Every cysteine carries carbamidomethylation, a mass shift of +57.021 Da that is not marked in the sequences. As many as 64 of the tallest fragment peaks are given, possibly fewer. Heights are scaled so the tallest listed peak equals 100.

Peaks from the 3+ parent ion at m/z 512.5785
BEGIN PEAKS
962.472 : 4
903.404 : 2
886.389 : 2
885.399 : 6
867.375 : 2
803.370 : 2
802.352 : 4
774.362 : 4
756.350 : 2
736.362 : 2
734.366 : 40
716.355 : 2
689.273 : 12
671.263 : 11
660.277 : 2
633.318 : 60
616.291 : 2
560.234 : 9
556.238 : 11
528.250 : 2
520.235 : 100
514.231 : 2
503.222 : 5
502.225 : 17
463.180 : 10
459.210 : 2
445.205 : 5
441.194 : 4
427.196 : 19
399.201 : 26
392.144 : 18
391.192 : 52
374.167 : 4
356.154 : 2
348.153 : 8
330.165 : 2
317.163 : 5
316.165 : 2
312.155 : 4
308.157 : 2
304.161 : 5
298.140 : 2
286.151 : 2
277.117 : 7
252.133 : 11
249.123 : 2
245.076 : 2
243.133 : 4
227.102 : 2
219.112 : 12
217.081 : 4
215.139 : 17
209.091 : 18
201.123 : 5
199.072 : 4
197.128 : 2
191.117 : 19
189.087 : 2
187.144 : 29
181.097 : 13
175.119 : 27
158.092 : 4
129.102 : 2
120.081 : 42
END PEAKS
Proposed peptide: EPAFEDITLESER (99%)
Elemental formula: C66H102N16O26
Precursor error: -0.9 ppm
Cleavages seen: 11 of 12
Protein match: Pre-mRNA-processing factor 40 homolog A (PRPF40A, O75400)
Observed mass: 1534.714 Da
Order not fixed by the main ion series: E1-P2
Peak identities:
175.119,y1
304.161,y2
391.192,y3
520.235,y4
633.318,y5
317.163,y5²⁺
734.366,y6
962.472,y8
227.102,b2
298.140,b3
445.205,b4
689.273,b6
802.352,b7
903.404,b8
158.092,y1-NH3
286.151,y2-H2O
374.167,y3-NH3
502.225,y4-H2O
616.291,y5-NH3
308.157,y5-H2O²⁺
716.355,y6-H2O
209.091,b2-H2O
427.196,b4-H2O
556.238,b5-H2O
671.263,b6-H2O
885.399,b8-H2O
774.362,a7
187.144,int IT-CO
189.087,int ES-CO
191.117,int AF-CO
197.128,int IT-H2O
199.072,int ES-H2O
215.139,int IT
217.081,int ES
219.112,int AF
243.133,int LE
245.076,int ED
249.123,int FE-CO
277.117,int FE
312.155,int DIT-H2O
316.165,int PAF
330.165,int DIT
348.153,int AFE
392.144,int FED
459.210,int EDIT
463.180,int AFED
560.234,int PAFED
120.081,immonium F

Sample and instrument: Species sampled: Homo sapiens. Experimental condition: strain: K562; treatment: none (nuclear proteome); extract: nuclear extract, FASP digest; method: label-free, SAX fractionation; fraction: SAX pH 3. Digestion protease: trypsin. Fragmentation mode: HCD.